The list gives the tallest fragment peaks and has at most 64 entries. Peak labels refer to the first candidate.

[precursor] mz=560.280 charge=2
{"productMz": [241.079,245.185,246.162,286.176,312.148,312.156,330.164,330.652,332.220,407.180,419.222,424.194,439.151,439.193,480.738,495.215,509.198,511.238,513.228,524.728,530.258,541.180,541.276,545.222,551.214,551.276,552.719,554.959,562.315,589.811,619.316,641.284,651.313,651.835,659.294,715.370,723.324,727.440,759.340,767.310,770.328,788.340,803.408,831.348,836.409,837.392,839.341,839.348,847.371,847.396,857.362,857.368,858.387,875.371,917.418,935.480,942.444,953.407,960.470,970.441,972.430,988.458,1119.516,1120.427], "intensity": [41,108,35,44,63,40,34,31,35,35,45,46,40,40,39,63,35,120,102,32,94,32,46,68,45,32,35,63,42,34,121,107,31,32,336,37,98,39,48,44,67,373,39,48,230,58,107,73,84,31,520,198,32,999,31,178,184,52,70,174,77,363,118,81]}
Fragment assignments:
245.185,y2 +LI
332.220,y3 +S
530.258,b5
659.294,b6 +E
788.340,b7 +E
875.371,b8 +S
988.458,b9 +L
513.228,b5-NH3
641.284,b6-H2O
770.328,b7-H2O
857.362,b8-H2O
970.441,b9-H2O
847.371,a8
551.276,p-H2O^2
312.156,internal ESL-H2O
330.164,internal ESL
Top hit: KDASQEESLI
ID confidence: 99%
Close rivals: none
Chemical formula: C46H78N12O20 | Cleavages seen: 5 of 9 | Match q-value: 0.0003 | Protein match: V-type proton ATPase subunit B (VMA2, P16140) | Position in protein: 508-517 | Measured neutral mass: 1118.545 Da | Residues whose order the peaks leave open: K1-Q5

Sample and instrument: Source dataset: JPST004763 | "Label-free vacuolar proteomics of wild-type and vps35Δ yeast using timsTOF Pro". Species of origin: Saccharomyces cerevisiae. Experimental condition: strain: BY4741; material: isolated vacuoles; genotype: vps35 deletion; time: stationary phase. Digested with trypsin. Mass spectrometer: timsTOF Pro.